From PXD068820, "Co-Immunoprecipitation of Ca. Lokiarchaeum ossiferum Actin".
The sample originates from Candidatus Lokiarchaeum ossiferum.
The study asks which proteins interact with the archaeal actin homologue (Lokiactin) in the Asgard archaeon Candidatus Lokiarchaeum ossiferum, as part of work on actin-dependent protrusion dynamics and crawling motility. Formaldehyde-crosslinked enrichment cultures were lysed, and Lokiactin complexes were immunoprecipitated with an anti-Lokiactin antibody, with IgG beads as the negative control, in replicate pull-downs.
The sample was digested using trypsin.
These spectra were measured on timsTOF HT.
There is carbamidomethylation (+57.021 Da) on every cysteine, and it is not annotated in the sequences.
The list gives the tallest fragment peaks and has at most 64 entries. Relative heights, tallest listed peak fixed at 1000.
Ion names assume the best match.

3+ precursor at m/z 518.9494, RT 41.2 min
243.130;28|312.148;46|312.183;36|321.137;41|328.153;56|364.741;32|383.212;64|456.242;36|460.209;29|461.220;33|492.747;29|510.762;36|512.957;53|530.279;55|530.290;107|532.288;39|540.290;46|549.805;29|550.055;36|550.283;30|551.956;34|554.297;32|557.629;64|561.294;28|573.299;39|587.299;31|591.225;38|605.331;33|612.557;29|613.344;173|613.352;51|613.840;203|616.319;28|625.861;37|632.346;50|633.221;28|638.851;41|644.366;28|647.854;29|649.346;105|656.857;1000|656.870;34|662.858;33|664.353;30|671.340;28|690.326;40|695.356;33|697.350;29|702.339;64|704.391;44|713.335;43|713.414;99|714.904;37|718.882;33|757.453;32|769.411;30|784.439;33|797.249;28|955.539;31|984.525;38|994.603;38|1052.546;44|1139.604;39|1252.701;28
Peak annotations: {"y2 +HR": 312.183, "y3 +A": 383.212, "y4 +F": 530.279, "y10++": 613.344, "y11++ +S": 656.857, "y12++ +L": 713.414, "b2 +[+42.0106]-SL": 243.130, "b6": 702.339, "y11-H2O++": 647.854, "y12-H2O++": 704.391, "p-H2O+++": 512.957}
Call: [+42.0106]-SLSSERPIIFAHR, 99%
Mods: acetylation on the N-terminus; Elemental formula: C69H111N21O20; Share of listed intensity explained: 43%; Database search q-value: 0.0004; Species: Candidatus Lokiarchaeum; Observed mass: 1553.826 Da